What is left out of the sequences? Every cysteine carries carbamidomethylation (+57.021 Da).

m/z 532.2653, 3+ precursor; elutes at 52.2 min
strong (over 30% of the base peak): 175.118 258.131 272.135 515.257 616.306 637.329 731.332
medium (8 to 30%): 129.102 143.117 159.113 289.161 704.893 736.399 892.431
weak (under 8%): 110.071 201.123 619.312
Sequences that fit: {"IGHTVEVQDTPENR": "99%"}
Modified residues: none | Elemental formula: C66H107N21O25 | Monoisotopic mass: 1593.7747 Da | Precursor error: -0.4 ppm | Intensity explained: 86% | Cleavages seen: 7 of 13 | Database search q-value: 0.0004 | Protein match: Large ribosomal subunit protein uL30 (rpmD, Q88QL7) | Protein's organism: Pseudomonas putida
Fragment matches: 110.07 imm H, 143.12 a2, 175.12 y1, 201.12 internal TV, 258.13 y4 2+, 272.14 y2-NH3, 289.16 y2, 515.26 y4, 616.31 y5, 619.31 b6-H2O, 637.33 b6, 731.33 y6, 736.40 b7

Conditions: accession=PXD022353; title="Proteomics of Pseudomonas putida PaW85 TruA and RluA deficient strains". The sample comes from Pseudomonas putida KT2440. Recorded for this sample: strain: PaW85 (KT2440 isogenic); material: whole cells; genotype: truA deletion; medium: M9 glucose + casamino acids; time: mid-log phase. Digest: trypsin. Analysis was carried out on LTQ Orbitrap XL.